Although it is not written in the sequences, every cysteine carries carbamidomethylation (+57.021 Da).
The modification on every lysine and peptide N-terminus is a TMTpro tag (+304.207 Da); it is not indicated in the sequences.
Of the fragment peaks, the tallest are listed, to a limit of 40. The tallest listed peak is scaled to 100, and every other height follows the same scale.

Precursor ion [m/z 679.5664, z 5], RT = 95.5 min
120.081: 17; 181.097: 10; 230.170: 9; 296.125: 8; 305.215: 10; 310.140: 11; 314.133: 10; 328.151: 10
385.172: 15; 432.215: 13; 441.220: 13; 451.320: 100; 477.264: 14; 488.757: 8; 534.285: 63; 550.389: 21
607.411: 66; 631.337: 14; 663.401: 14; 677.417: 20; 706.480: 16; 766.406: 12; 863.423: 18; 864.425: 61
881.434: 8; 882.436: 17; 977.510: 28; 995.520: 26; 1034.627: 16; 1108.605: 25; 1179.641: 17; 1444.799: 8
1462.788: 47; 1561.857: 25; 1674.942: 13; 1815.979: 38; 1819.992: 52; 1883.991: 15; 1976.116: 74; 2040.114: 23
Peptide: GDGPYSLIAVINSAQDAPSEAPTEVGVK
Confidence: 90%
PTMs: only the fixed ones
Formula: C137[13C]14H243N33[15N]4O50
Error: -0.1 ppm
Explained intensity: 39%
Cleavages seen: 8 of 27
Protein: Contactin-1 (Cntn1, Q63198)
Species: Rattus norvegicus
Order not fixed by the main ion series: G1-D2, Y5-S6, L7-E24
Assignments:
| m/z | ion |
|---|---|
| 296.125 | PSE-H2O internal |
| 305.215 | cleaved tag |
| 310.140 | PTE-H2O internal |
| 314.133 | PSE internal |
| 328.151 | PTE internal |
| 385.172 | APSE internal |
| 451.320 | y1 |
| 477.264 | b2 |
| 534.285 | b3 |
| 550.389 | y2 |
| 607.411 | y3 |
| 631.337 | b4 |
| 706.480 | y4 |
| 863.423 | b6-H2O |
| 881.434 | b6 |

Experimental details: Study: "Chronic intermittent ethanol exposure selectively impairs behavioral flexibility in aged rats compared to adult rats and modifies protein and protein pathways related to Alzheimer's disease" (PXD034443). The analysed material came from Rattus norvegicus. Experimental condition: material: hippocampus; time: aged (70 weeks old at start); tmt mix: ethanol gavage and water gavage rats; fraction: 3. Proteolysis: trypsin. These spectra were measured on Q Exactive HF.